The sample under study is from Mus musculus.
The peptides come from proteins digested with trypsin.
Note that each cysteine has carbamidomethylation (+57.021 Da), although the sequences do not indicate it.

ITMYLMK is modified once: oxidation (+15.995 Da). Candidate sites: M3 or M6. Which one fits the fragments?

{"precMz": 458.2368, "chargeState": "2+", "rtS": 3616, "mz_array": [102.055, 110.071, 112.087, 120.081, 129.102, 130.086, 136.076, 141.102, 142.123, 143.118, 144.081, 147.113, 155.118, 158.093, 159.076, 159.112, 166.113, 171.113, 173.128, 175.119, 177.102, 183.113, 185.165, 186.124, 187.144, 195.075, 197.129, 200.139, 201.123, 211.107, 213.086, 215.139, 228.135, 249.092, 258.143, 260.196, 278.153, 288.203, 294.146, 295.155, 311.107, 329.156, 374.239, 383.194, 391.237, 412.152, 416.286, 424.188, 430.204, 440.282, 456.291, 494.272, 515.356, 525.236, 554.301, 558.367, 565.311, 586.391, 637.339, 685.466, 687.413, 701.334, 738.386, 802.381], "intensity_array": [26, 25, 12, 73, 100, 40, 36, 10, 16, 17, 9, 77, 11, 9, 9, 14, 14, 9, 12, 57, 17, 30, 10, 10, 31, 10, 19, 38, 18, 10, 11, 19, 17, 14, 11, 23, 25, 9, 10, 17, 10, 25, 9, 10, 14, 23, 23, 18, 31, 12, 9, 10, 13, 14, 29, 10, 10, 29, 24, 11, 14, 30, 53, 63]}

There is a fit between y2 at 278.153, y3 at 391.237 and y4 at 554.301 and M3, and none between y2 at 278.153, y3 at 391.237 and y4 at 554.301 and M6. The residue carrying it is M3: ITM(ox)YLMK.

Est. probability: 0.99
Fragment assignments: 147.11 (y1), 278.15 (y2), 391.24 (y3), 554.30 (y4), 701.33 (y5), 802.38 (y6), 215.14 (b2), 525.24 (b4), 129.10 (y1-H2O), 130.09 (y1-NH3), 637.34 (y5-CH4SO), 738.39 (y6-CH4SO), 197.13 (b2-H2O), 187.14 (a2), 412.15 (internal TM(ox)Y), 424.19 (internal M(ox)YL), 136.08 (imm Y)